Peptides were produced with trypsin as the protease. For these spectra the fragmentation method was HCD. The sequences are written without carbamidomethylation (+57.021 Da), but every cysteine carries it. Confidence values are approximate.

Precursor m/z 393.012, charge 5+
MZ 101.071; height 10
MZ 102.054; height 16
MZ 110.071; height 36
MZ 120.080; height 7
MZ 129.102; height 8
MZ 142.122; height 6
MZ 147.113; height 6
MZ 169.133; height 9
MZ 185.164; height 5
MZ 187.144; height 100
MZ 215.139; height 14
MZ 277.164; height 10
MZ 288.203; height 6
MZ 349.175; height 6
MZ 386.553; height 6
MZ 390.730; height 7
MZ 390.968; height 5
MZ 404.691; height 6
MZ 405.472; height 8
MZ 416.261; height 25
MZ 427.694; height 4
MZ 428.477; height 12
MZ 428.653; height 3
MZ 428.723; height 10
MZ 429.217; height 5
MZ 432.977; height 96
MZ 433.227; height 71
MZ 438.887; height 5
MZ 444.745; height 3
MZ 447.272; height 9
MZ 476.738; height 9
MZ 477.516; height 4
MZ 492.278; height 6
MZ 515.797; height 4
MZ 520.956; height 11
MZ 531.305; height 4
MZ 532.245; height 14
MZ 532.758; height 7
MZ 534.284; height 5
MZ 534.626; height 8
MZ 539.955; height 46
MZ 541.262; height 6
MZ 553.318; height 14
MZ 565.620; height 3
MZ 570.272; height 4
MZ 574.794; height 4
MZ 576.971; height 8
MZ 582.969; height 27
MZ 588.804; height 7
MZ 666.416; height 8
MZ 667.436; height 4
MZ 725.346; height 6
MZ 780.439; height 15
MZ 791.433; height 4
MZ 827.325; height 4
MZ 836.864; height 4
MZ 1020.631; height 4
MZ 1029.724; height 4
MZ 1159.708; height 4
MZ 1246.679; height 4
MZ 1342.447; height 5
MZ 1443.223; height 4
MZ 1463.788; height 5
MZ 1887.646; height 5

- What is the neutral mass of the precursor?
  The value is 1960.024 Da, the product of (m/z − 1.00728) and 5.

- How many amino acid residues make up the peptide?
  It contains 17 residues.

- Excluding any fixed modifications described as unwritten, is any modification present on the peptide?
  No, none to report.

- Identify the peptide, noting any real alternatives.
  TIEGSGRTEHINIHQLR
Assignment confidence: near certain, 99%
Also possible: none

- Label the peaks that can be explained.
  m/z 288.20: y2 +LR
m/z 416.26: y3 +Q
m/z 553.32: y4 +H
m/z 277.16: y4²⁺
m/z 666.42: y5 +I
m/z 780.44: y6 +N
m/z 390.73: y6²⁺
m/z 447.27: y7²⁺ +I
m/z 515.80: y8²⁺ +H
m/z 520.96: y13³⁺
m/z 539.96: y14³⁺ +G
m/z 582.97: y15³⁺ +E
m/z 215.14: b2 +TI
m/z 187.14: a2
m/z 101.07: imm Q
m/z 102.05: imm E
m/z 110.07: imm H